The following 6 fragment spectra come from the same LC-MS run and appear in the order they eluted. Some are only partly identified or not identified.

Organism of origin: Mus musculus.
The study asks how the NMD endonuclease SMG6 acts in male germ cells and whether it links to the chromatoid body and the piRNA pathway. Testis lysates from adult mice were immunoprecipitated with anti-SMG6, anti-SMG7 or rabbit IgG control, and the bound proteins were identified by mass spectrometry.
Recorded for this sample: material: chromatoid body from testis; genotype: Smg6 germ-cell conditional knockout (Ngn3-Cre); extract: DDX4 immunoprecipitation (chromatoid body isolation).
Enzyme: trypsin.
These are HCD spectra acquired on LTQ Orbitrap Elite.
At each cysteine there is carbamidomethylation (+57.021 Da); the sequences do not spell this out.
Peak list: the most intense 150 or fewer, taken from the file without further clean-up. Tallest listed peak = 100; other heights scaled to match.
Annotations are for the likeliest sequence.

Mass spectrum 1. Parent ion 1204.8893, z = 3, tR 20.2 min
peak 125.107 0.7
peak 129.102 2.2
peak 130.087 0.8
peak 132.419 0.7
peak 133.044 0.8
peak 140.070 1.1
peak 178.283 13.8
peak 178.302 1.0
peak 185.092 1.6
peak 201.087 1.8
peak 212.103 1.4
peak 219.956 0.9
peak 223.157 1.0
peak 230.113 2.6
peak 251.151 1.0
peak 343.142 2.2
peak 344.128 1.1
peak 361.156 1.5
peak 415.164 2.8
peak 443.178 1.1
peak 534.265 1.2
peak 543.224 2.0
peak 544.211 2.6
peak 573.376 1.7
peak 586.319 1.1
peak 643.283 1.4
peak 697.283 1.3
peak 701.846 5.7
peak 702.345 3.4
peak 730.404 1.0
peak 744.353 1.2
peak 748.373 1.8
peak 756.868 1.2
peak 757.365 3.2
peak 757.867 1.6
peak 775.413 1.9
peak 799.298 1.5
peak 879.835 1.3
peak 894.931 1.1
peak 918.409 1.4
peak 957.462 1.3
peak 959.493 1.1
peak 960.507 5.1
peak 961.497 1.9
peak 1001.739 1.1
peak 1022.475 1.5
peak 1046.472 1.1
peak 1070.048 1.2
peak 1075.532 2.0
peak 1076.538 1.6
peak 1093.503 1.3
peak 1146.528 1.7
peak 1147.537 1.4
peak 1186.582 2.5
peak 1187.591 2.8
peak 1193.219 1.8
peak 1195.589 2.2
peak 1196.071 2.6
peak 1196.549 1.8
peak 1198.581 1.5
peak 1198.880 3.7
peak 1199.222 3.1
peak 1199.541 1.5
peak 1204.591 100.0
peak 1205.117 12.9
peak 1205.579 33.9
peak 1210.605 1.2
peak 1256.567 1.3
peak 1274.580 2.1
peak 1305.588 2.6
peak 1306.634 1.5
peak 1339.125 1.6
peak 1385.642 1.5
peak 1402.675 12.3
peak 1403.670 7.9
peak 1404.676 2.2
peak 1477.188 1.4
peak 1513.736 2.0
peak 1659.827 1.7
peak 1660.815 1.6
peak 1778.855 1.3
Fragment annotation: y(5)+ at 573.376, y(9)+ at 960.507, y(10)+ at 1075.532, y(13)+ at 1402.675, y(13)++ at 701.846, y(16)++ at 894.931, y(23)++ at 1274.580, b(2)+ at 230.113, b(3)+ at 361.156, y(1)-H2O+ at 129.102, y(1)-NH3+ at 130.087, y(11)-H2O+ at 1186.582, y(13)-NH3+ at 1385.642, y(14)-NH3+ at 1513.736, y(14)-H2O++ at 756.868, y(14)-NH3++ at 757.365, y(20)-H2O++ at 1093.503, b(2)-H2O+ at 212.103, b(3)-H2O+ at 343.142, b(3)-NH3+ at 344.128, b(4)-NH3+ at 415.164, b(5)-H2O+ at 543.224, b(5)-NH3+ at 544.211, b(6)-NH3+ at 643.283, b(8)-H2O+ at 918.409, prec-NH3+++ at 1198.880, internal-AE at 201.087, internal-PTED at 443.178, Imm-C(cam) at 133.044, y(13)++ iso1 at 702.345, y(14)-NH3++ iso1 at 757.867, y(10)+ iso1 at 1076.538, y(11)-H2O+ iso1 at 1187.591, prec-NH3+++ iso1 at 1199.222, y(13)+ iso1 at 1403.670, y(13)+ iso2 at 1404.676
Rank 1: QTMAEVFEKEQSICAAEEQPTEDGQSDANKIK picked at isotope +1 - 0.80; or QTMAEVFEKEQSICAAEEQ[Deamidated]PTEDGQSDANKIK - 0.10
A deamidated peptide is hard to tell from a heavier isotope of the unmodified one.

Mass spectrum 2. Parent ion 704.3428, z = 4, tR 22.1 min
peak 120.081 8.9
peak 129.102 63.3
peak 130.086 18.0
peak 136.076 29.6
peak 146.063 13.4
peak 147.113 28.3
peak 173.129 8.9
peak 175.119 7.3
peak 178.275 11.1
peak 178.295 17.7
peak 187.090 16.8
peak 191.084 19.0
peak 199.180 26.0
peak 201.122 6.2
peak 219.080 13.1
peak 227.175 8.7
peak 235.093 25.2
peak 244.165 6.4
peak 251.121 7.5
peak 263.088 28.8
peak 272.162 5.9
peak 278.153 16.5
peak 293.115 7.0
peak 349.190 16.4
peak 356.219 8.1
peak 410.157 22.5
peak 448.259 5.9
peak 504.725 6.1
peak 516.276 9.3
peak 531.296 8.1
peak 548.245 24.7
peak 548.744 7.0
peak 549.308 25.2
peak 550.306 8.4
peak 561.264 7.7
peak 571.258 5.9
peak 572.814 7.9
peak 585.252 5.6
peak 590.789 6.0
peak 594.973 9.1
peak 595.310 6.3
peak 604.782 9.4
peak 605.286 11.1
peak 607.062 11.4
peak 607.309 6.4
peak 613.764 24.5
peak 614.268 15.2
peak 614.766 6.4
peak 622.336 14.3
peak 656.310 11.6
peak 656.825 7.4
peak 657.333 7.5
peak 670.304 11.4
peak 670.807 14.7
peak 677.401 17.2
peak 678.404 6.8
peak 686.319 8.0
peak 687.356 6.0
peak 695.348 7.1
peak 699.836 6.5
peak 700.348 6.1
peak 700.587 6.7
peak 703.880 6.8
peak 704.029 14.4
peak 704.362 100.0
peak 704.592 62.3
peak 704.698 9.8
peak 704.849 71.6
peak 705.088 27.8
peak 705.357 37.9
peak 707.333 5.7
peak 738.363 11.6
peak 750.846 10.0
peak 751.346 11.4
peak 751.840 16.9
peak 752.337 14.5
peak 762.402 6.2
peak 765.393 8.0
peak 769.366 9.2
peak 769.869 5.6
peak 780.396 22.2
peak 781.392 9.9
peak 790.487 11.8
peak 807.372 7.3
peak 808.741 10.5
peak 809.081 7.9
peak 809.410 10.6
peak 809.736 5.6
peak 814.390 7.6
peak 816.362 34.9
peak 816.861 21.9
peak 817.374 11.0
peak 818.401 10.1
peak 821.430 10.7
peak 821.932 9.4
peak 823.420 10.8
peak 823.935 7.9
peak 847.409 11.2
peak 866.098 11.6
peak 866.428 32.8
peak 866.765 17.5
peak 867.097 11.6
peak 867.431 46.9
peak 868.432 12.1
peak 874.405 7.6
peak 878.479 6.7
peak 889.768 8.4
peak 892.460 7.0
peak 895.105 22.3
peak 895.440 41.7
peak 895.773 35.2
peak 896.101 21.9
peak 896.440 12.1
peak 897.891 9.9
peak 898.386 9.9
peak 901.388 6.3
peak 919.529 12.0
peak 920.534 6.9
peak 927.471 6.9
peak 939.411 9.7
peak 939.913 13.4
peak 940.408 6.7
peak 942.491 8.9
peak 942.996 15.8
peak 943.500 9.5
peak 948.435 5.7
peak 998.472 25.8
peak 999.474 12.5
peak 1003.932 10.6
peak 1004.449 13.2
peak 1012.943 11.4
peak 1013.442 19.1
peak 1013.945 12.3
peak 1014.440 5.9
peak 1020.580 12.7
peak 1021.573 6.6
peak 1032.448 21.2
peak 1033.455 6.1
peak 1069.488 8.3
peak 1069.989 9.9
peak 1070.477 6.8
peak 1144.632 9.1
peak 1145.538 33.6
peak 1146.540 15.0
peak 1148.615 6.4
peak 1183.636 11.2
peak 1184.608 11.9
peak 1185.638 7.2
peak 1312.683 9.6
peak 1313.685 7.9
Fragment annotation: y(1)+ at 147.113, y(2)+ at 278.153, y(3)+ at 349.190, y(4)+ at 448.259, y(5)+ at 549.308, y(6)+ at 677.401, y(7)+ at 790.487, y(8)+ at 919.529, y(9)+ at 1020.580, y(10)+ at 1183.636, y(11)+ at 1312.683, y(12)++ at 738.363, y(14)++ at 823.420, y(15)+++ at 594.973, y(21)+++ at 808.741, y(23)+++ at 866.098, y(24)+++ at 895.105, b(2)+ at 219.080, b(10)+ at 1032.448, b(11)++ at 585.252, b(12)++ at 613.764, b(13)++ at 670.304, b(14)++ at 751.840, b(15)++ at 816.362, b(16)++ at 897.891, b(18)++ at 1012.943, b(19)++ at 1069.488, y(1)-H2O+ at 129.102, y(1)-NH3+ at 130.086, y(5)-H2O+ at 531.296, b(17)-H2O++ at 939.411, b(17)-NH3++ at 939.913, b(18)-H2O++ at 1003.932, a(2)+ at 191.084, a(10)+ at 1004.449, prec-H2O++++ at 699.836, internal-TVA at 272.162, Imm-Y at 136.076, y(15)+++ iso1 at 595.310, b(12)++ iso1 at 614.268, b(12)++ iso2 at 614.766, b(13)++ iso1 at 670.807, y(6)+ iso1 at 678.404, b(14)++ iso1 at 752.337, y(21)+++ iso1 at 809.081, y(21)+++ iso2 at 809.410, b(15)++ iso1 at 816.861, y(23)+++ iso1 at 866.428, y(23)+++ iso2 at 866.765, y(23)+++ iso3 at 867.097, y(24)+++ iso1 at 895.440, y(24)+++ iso2 at 895.773, y(24)+++ iso3 at 896.101, b(16)++ iso1 at 898.386, y(8)+ iso1 at 920.534, b(17)-NH3++ iso1 at 940.408, b(18)++ iso1 at 1013.442, b(18)++ iso2 at 1013.945, b(18)++ iso3 at 1014.440, b(10)+ iso1 at 1033.455, b(19)++ iso1 at 1069.989, y(11)+ iso1 at 1313.685
Rank 1: MSGN[Deamidated]GRELGEHGLYEYTELKTVAMK - 0.90
Monoisotopic mass: 2813.3364 Da
Precursor mass error: +2.0 ppm
Order not shown by the fragments: G3-N4, G5-E10

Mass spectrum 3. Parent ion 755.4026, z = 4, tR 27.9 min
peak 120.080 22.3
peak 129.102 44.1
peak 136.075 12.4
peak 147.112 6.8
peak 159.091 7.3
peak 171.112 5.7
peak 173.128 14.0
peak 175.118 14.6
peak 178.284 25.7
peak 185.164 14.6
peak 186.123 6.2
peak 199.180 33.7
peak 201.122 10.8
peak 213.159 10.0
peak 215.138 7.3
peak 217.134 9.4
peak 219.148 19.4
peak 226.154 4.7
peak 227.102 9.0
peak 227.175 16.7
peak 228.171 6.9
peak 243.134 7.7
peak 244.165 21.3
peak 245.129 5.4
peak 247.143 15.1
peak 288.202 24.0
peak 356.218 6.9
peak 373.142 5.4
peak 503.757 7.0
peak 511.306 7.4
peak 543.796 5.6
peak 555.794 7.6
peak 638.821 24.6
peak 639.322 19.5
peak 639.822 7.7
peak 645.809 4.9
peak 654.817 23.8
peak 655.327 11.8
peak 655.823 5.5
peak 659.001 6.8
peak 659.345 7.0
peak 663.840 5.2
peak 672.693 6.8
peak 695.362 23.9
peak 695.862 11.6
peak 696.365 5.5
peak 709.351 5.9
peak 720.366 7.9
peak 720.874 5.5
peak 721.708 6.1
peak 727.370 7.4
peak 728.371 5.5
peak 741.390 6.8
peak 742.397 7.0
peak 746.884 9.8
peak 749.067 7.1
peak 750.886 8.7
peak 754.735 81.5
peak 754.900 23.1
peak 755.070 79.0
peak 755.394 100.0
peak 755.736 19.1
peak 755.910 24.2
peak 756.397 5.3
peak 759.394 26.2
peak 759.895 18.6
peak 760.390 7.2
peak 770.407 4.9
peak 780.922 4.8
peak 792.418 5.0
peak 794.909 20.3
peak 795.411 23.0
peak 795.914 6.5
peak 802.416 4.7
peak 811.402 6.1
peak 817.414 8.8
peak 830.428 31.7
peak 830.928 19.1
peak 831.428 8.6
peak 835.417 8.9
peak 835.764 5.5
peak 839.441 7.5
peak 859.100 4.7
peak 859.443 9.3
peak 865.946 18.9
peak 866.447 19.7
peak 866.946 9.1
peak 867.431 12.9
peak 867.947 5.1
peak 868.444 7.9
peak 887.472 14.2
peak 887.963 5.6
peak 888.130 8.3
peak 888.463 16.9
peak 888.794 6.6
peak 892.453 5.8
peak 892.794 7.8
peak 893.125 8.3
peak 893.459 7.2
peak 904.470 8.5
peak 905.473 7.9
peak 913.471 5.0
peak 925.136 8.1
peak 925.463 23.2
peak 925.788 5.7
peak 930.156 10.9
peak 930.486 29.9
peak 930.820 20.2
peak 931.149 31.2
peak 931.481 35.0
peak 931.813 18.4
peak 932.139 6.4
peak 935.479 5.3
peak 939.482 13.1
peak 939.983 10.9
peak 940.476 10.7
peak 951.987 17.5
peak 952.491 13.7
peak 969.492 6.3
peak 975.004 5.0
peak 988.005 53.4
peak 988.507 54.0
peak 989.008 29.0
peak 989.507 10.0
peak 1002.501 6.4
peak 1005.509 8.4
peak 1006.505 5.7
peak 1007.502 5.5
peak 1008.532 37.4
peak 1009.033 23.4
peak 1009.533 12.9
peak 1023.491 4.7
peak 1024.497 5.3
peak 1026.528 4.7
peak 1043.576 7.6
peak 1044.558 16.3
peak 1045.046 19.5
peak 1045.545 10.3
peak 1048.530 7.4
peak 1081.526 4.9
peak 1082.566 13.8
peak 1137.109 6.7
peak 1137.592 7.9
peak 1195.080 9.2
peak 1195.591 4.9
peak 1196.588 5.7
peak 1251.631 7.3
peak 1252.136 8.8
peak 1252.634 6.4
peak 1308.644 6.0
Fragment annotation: y(1)+ at 175.118, y(11)++ at 638.821, y(12)++ at 695.362, y(13)++ at 759.394, y(14)++ at 794.909, y(15)++ at 830.428, y(16)++ at 865.946, y(17)++ at 939.482, y(18)++ at 988.005, y(18)+++ at 659.001, y(19)++ at 1044.558, y(21)++ at 1137.109, y(24)+++ at 888.130, b(2)+ at 227.175, b(3)+ at 356.218, b(9)+ at 1043.576, b(6)-H2O+ at 727.370, b(8)-NH3+ at 913.471, b(14)-NH3++ at 742.397, a(2)+ at 199.180, Imm-F at 120.080, y(11)++ iso1 at 639.322, y(11)++ iso2 at 639.822, y(12)++ iso1 at 695.862, y(12)++ iso2 at 696.365, b(6)-H2O+ iso1 at 728.371, y(13)++ iso1 at 759.895, y(13)++ iso2 at 760.390, y(14)++ iso1 at 795.411, y(14)++ iso2 at 795.914, y(15)++ iso1 at 830.928, y(15)++ iso2 at 831.428, y(16)++ iso1 at 866.447, y(16)++ iso2 at 866.946, y(24)+++ iso1 at 888.463, y(24)+++ iso2 at 888.794, y(17)++ iso1 at 939.983, y(17)++ iso2 at 940.476, y(18)++ iso1 at 988.507, y(18)++ iso2 at 989.008, y(18)++ iso3 at 989.507
Rank 1: LLEFNQGKLPFAAAQIGNSFRNEISPR picked at isotope +1 - 0.60; or LLEFN[Deamidated]QGKLPFAAAQIGNSFRNEISPR - 0.15; or LLEFNQ[Deamidated]GKLPFAAAQIGNSFRNEISPR - 0.05; or another sequence or form - 0.20

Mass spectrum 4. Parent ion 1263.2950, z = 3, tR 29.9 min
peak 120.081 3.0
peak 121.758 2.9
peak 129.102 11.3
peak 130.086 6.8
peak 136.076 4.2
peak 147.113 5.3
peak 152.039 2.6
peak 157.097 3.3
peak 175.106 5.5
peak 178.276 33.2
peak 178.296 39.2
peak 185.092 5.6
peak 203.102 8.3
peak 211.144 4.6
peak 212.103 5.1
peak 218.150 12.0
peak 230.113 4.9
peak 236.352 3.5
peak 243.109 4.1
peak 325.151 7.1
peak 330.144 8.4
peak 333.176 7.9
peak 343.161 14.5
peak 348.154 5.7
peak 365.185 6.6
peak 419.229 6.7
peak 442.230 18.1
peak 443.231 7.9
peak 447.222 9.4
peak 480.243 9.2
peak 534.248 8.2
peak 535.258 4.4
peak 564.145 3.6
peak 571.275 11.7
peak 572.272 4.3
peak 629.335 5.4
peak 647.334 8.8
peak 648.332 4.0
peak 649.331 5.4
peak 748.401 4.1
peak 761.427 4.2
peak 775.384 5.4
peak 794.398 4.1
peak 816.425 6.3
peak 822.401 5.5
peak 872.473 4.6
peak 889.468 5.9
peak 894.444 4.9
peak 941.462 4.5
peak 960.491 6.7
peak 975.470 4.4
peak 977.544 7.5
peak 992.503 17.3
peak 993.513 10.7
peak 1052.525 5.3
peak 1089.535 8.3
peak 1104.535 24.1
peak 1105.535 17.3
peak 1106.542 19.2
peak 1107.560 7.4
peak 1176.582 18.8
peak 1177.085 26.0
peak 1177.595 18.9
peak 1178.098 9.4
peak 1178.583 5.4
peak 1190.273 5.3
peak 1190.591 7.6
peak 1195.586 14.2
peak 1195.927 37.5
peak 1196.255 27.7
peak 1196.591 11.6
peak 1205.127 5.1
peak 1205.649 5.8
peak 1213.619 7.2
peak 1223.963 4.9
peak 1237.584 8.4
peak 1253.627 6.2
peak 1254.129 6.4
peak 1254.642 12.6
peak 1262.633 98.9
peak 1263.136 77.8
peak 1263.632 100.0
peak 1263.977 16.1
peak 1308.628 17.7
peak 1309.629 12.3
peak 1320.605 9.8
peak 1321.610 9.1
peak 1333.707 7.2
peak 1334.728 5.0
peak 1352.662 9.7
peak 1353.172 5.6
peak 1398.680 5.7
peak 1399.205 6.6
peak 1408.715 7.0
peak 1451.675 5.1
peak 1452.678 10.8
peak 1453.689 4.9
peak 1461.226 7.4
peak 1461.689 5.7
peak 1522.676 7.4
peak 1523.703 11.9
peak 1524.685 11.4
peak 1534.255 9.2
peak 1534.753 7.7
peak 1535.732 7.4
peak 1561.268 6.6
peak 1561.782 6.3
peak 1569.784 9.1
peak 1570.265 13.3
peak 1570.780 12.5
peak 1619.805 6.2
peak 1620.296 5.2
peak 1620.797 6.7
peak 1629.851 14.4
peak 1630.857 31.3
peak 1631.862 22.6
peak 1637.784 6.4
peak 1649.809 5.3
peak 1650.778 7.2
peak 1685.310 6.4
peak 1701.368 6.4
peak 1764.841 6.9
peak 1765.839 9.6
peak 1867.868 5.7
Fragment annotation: y(1)+ at 147.113, y(2)+ at 218.150, y(3)+ at 333.176, y(4)+ at 480.243, y(7)+ at 794.398, y(9)+ at 992.503, y(10)+ at 1106.542, y(11)+ at 1237.584, y(12)+ at 1308.628, y(14)+ at 1535.732, y(15)+ at 1649.809, y(18)++ at 960.491, y(28)++ at 1534.255, y(29)++ at 1569.784, y(33)+++ at 1195.586, b(2)+ at 203.102, b(22)++ at 1190.591, y(1)-H2O+ at 129.102, y(1)-NH3+ at 130.086, y(9)-NH3+ at 975.470, y(10)-NH3+ at 1089.535, y(29)-NH3++ at 1561.268, b(2)-H2O+ at 185.092, b(13)-H2O+ at 1451.675, b(13)-NH3+ at 1452.678, a(2)+ at 175.106, internal-PSY-H2O at 330.144, internal-PSY at 348.154, internal-VAFT at 419.229, internal-PSYV at 447.222, Imm-F at 120.081, Imm-Y at 136.076, y(9)+ iso1 at 993.513, y(33)+++ iso1 at 1195.927, y(33)+++ iso2 at 1196.255, y(33)+++ iso3 at 1196.591, y(12)+ iso1 at 1309.629, b(13)-NH3+ iso1 at 1453.689, y(28)++ iso1 at 1534.753, y(29)-NH3++ iso1 at 1561.782
Rank 1: TTPSYVAFTDTERLIGDAAKNQVAMNPTNTVFDAK picked at isotope +1 - 0.85; or another sequence or form - 0.15
Monoisotopic mass: 3785.8571 Da
Order not shown by the fragments: P3-V6, F8-D17, A18-K20, P27-T28, N29-V31

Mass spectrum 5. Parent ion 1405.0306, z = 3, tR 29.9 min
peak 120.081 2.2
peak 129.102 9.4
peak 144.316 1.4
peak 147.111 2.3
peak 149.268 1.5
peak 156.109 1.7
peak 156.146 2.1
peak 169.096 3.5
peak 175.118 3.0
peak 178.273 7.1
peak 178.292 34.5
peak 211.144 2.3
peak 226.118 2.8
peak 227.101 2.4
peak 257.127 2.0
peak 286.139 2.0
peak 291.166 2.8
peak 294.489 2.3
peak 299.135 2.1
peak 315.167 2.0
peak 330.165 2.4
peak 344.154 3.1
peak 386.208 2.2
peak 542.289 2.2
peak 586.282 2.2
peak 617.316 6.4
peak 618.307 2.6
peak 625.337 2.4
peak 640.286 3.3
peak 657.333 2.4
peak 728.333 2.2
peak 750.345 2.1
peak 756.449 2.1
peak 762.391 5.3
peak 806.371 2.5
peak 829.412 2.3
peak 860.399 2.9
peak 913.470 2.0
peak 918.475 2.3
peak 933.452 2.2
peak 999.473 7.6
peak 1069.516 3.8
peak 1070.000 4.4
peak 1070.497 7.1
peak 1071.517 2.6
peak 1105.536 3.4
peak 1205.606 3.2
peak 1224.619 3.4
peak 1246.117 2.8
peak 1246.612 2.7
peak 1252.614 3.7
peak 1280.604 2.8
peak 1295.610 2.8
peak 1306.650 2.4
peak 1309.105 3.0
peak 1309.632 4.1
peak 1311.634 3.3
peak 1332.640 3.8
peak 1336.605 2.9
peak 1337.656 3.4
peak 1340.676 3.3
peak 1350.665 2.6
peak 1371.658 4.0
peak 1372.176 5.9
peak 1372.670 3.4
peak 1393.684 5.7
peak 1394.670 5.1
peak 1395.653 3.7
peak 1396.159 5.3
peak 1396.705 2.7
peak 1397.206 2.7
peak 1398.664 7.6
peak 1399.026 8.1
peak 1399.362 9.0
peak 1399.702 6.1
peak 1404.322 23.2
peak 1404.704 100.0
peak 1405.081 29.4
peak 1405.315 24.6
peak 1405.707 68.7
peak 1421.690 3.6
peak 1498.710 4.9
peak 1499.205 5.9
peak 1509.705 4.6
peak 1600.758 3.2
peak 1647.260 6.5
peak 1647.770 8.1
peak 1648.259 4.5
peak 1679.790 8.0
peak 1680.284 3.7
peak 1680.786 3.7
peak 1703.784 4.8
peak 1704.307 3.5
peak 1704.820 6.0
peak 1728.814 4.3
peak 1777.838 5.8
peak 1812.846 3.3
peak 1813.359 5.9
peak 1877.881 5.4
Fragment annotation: y(1)+ at 147.111, y(5)+ at 625.337, y(6)+ at 762.391, y(9)+ at 1105.536, y(30)++ at 1728.814, b(6)+ at 542.289, b(14)+ at 1371.658, a(2)+ at 129.102, Imm-F at 120.081, b(14)+ iso1 at 1372.670
Rank 1: GVKEGATLVCGGNQVPRPGFFFQPTVFTDVEDHMYIAK picked at isotope +1 - 0.60; or another sequence or form - 0.40

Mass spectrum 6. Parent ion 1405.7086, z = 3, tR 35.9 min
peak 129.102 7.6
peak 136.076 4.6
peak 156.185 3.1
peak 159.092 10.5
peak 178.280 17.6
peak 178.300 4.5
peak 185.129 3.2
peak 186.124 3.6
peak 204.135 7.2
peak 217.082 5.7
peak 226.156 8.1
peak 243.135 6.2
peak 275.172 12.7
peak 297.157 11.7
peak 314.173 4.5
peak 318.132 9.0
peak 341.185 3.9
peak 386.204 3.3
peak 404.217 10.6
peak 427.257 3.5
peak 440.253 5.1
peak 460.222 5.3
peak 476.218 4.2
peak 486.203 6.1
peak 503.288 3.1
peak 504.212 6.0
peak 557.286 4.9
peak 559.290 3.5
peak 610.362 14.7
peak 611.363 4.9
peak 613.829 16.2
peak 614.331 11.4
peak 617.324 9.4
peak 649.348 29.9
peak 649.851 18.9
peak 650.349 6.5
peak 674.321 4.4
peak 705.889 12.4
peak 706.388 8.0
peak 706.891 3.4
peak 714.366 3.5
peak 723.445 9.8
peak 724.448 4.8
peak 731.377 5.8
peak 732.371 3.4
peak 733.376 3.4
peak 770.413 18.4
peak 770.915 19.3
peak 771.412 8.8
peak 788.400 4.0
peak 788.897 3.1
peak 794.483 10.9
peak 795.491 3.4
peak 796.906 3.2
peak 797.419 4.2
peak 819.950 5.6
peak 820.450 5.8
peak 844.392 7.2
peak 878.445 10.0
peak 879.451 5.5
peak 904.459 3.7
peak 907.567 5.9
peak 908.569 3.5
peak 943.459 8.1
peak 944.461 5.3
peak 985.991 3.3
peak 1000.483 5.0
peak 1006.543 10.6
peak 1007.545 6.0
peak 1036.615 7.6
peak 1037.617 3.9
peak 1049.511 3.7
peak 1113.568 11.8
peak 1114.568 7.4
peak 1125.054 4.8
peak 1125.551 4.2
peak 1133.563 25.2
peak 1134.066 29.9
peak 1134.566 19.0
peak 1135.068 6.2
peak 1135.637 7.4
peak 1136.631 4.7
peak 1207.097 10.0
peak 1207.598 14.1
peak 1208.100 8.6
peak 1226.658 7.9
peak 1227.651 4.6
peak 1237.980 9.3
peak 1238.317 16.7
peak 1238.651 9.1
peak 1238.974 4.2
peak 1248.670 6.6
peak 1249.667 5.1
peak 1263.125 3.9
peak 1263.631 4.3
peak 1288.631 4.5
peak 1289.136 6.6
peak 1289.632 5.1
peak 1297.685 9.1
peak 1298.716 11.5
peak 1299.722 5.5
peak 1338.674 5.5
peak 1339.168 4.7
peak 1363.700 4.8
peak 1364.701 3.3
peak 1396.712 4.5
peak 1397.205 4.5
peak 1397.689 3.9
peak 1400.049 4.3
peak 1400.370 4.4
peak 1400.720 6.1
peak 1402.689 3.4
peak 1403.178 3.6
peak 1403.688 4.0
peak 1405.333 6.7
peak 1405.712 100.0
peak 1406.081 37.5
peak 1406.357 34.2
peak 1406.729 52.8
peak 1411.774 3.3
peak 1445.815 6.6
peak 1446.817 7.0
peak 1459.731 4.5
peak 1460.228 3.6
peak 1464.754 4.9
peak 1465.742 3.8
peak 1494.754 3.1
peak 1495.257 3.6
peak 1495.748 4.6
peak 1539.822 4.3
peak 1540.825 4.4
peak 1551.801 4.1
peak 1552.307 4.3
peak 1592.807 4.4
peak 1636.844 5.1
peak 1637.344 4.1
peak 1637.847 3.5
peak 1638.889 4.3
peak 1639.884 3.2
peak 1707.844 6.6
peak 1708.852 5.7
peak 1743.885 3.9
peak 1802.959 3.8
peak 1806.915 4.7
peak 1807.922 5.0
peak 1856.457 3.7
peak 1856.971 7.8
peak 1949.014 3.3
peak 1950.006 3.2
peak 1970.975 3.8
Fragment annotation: y(2)+ at 204.135, y(3)+ at 275.172, y(4)+ at 404.217, y(5)+ at 503.288, y(6)+ at 617.324, y(7)+ at 731.377, y(8)+ at 878.445, y(9)+ at 1006.543, y(11)+ at 1248.670, y(12)+ at 1363.700, y(13)+ at 1464.754, y(14)+ at 1592.807, y(14)++ at 796.906, y(15)+ at 1707.844, y(16)+ at 1806.915, y(18)++ at 1049.511, y(20)++ at 1133.563, y(21)++ at 1207.097, y(22)++ at 1288.631, y(24)++ at 1402.689, y(26)++ at 1494.754, b(2)+ at 217.082, b(3)+ at 318.132, b(4)+ at 504.212, b(7)+ at 844.392, b(8)+ at 943.459, b(9)+ at 1000.483, b(10)+ at 1113.568, b(10)++ at 557.286, b(11)+ at 1226.658, b(11)++ at 613.829, b(12)+ at 1297.685, b(12)++ at 649.348, b(13)++ at 705.889, b(14)+ at 1539.822, b(14)++ at 770.413, b(15)+ at 1638.889, b(15)++ at 819.950, b(17)+ at 1949.014, y(1)-H2O+ at 129.102, y(2)-H2O+ at 186.124, y(4)-H2O+ at 386.204, y(10)-H2O++ at 559.290, y(14)-NH3++ at 788.400, y(20)-NH3++ at 1125.054, b(4)-H2O+ at 486.203, a(4)+ at 476.218, internal-LA at 185.129, internal-PK at 226.156, internal-LE at 243.135, internal-PAQ at 297.157, internal-ALE at 314.173, internal-PKD at 341.185, internal-LALE at 427.257, internal-PKDV at 440.253, internal-PAQY at 460.222, internal-PKDVGI at 610.362, internal-PAQYVD at 674.321, Imm-Y at 136.076, Imm-W at 159.092, internal-PKDVGI iso1 at 611.363, b(11)++ iso1 at 614.331, b(12)++ iso1 at 649.851, b(12)++ iso2 at 650.349, b(13)++ iso1 at 706.388, b(13)++ iso2 at 706.891, b(14)++ iso1 at 770.915, b(14)++ iso2 at 771.412, y(14)-NH3++ iso1 at 788.897, b(15)++ iso1 at 820.450, y(8)+ iso1 at 879.451, b(8)+ iso1 at 944.461, y(9)+ iso1 at 1007.545, b(10)+ iso1 at 1114.568, y(20)-NH3++ iso1 at 1125.551, y(20)++ iso1 at 1134.066, y(20)++ iso2 at 1134.566, y(20)++ iso3 at 1135.068, y(21)++ iso1 at 1207.598, y(21)++ iso2 at 1208.100, b(11)+ iso1 at 1227.651, y(11)+ iso1 at 1249.667, y(22)++ iso1 at 1289.136, y(22)++ iso2 at 1289.632, y(12)+ iso1 at 1364.701, y(26)++ iso1 at 1495.257, y(26)++ iso2 at 1495.748, b(14)+ iso1 at 1540.825, b(15)+ iso1 at 1639.884, y(15)+ iso1 at 1708.852, y(16)+ iso1 at 1807.922, b(17)+ iso1 at 1950.006
Rank 1: TDTWPKDVGILALEVYFPAQYVDQTDLEKFNNVEAGK picked at isotope +1 - 0.99
Monoisotopic mass: 4213.0896 Da
Order not shown by the fragments: T1-D2, P5-D7, P18-A19, Q20-Y21, L27-E28, G36-K37